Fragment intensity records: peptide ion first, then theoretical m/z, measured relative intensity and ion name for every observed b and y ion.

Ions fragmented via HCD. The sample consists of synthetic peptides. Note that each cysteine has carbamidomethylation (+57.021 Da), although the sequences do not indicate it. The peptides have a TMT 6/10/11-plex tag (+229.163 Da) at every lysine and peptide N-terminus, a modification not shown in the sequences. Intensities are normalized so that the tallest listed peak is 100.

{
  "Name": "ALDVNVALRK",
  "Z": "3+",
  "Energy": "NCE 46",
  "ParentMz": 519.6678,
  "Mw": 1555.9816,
  "peaks": [[301.207, 23, "b1"], [323.234, 1, "y3++"], [358.753, 2, "y4++"], [376.276, 34, "y1"], [408.287, 2, "y5++"], [414.291, 14, "b2"], [465.308, 2, "y6++"], [514.843, 16, "y7++"], [529.318, 100, "b3"], [532.377, 2, "y2"], [572.356, 7, "y8++"], [591.364, 2, "b9++"], [628.387, 28, "b4"], [628.898, 4, "y9++"], [645.461, 2, "y3"], [716.498, 5, "y4"], [742.430, 48, "b5"], [815.566, 2, "y5"], [841.498, 7, "b6"], [929.609, 5, "y6"], [1028.678, 3, "y7"], [1143.705, 3, "y8"]]
}

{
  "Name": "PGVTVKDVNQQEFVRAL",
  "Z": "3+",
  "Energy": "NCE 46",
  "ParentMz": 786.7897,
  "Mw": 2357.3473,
  "peaks": [[132.102, 11, "y1"], [203.139, 9, "y2"], [359.240, 26, "y3"], [384.244, 69, "b2"], [458.309, 13, "y4"], [483.313, 62, "b3"], [520.847, 23, "b6++"], [578.361, 100, "b7++"], [584.361, 57, "b4"], [605.377, 40, "y5"], [627.895, 12, "b8++"], [683.429, 23, "b5"], [684.916, 33, "b9++"], [734.420, 14, "y6"], [748.945, 17, "b10++"], [812.975, 10, "b11++"], [862.478, 12, "y7"], [877.496, 10, "b12++"], [990.537, 7, "y8"], [1104.580, 7, "y9"], [1155.714, 4, "b7"], [1203.648, 44, "y10"], [1318.675, 11, "y11"]]
}

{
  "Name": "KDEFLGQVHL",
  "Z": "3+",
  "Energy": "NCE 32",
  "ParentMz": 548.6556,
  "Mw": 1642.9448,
  "peaks": [[269.161, 25, "y2"], [351.731, 10, "b2++"], [368.229, 2, "y3"], [416.252, 4, "b3++"], [489.787, 6, "b4++"], [546.329, 12, "b5++"], [574.839, 16, "b6++"], [638.869, 100, "b7++"], [666.393, 2, "y6"], [688.403, 44, "b8++"], [1148.672, 1, "b6"], [1276.730, 1, "b7"]]
}

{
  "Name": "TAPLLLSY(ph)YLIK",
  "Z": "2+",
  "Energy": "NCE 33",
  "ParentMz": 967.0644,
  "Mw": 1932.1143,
  "peaks": [[331.218, 48, "b1"], [376.276, 95, "y1"], [402.255, 100, "b2"], [489.360, 31, "y2"], [499.308, 5, "b3"], [602.444, 15, "y3"], [612.392, 31, "b4"], [725.476, 38, "b5"], [765.507, 17, "y4"], [766.441, 4, "y10++"], [801.959, 2, "y11++"], [838.560, 25, "b6"], [925.592, 9, "b7"], [1008.537, 9, "y5"], [1095.569, 25, "y6"], [1168.622, 4, "b8"], [1208.653, 22, "y7"], [1321.737, 13, "y8"], [1331.685, 8, "b9"], [1434.821, 3, "y9"], [1444.769, 12, "b10"], [1531.874, 32, "y10"], [1557.853, 10, "b11"], [1602.911, 5, "y11"]]
}

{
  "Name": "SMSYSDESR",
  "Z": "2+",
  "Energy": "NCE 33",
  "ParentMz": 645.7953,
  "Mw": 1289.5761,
  "peaks": [[175.119, 38, "y1"], [262.151, 100, "y2"], [317.202, 15, "b1"], [391.194, 85, "y3"], [448.243, 13, "b2"], [506.221, 6, "y4"], [535.275, 17, "b3"], [698.338, 13, "b4"], [756.316, 4, "y6"], [785.370, 12, "b5"], [843.348, 11, "y7"], [900.397, 89, "b6"], [974.388, 8, "y8"], [1029.440, 40, "b7"], [1116.472, 15, "b8"]]
}

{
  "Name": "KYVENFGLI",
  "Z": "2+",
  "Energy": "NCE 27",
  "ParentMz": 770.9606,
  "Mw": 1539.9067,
  "peaks": [[245.186, 2, "y2"], [449.276, 1, "y4"], [489.805, 7, "b4++"], [546.826, 11, "b5++"], [587.428, 2, "b1"], [620.361, 25, "b6++"], [648.871, 57, "b7++"], [705.413, 100, "b8++"], [750.491, 1, "b2"], [849.560, 2, "b3"], [978.602, 2, "b4"], [1092.645, 3, "b5"], [1296.735, 2, "b7"]]
}

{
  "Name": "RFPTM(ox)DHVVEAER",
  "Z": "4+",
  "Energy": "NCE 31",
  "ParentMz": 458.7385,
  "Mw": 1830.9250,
  "peaks": [[175.119, 16, "y1"], [193.639, 2, "b1++"], [302.158, 3, "y5++"], [304.162, 2, "y2"], [375.199, 23, "y3"], [377.525, 17, "b7+++"], [410.548, 4, "b8+++"], [420.222, 2, "y7++"], [439.741, 1, "b5++"], [443.571, 2, "b9+++"], [486.585, 2, "b10+++"], [497.255, 53, "b6++"], [504.241, 67, "y4"], [565.784, 100, "b7++"], [603.310, 92, "y5"], [615.319, 13, "b8++"], [650.304, 1, "y11++"], [664.853, 1, "b9++"], [702.378, 12, "y6"], [993.503, 2, "b6"]]
}